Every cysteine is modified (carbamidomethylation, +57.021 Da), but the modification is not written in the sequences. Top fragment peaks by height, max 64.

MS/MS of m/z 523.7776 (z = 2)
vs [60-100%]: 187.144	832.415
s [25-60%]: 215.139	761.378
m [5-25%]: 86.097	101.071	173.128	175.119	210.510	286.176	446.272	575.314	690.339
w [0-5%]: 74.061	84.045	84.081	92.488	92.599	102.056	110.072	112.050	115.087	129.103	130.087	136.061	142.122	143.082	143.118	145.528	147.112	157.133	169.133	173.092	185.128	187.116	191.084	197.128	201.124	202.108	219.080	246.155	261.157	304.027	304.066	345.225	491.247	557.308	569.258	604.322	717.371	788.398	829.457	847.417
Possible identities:
- TLAADETVAR | 0.99
Modified residues: none
Monoisotopic mass: 1045.5404 Da
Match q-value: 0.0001
Source protein: DnaK family protein (TGME49_219310, A0A125YW69)
Location: 367-376
Precursor neutral mass: 1045.541 Da
Order not shown by the fragments: T1-L2
Ions assigned: 74.061 a1, 84.045 Imm-E-H2O, 86.097 Imm-L/I, 102.056 Imm-E, 115.087 internal-AA-CO, 143.082 internal-AA, 157.133 internal-LA-CO, 173.128 internal-TV-CO, 175.119 y1, 185.128 internal-LA, 187.144 a2, 197.128 b2-H2O, 201.124 internal-TV, 215.139 b2, 246.155 y2, 286.176 b3, 345.225 y3, 446.272 y4, 557.308 y5-H2O, 575.314 y5, 690.339 y6, 761.378 y7, 832.415 y8

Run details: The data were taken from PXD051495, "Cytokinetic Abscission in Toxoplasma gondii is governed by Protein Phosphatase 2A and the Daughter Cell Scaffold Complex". The sample under study is from Toxoplasma gondii. The protease here was trypsin. Source instrument: Q Exactive HF.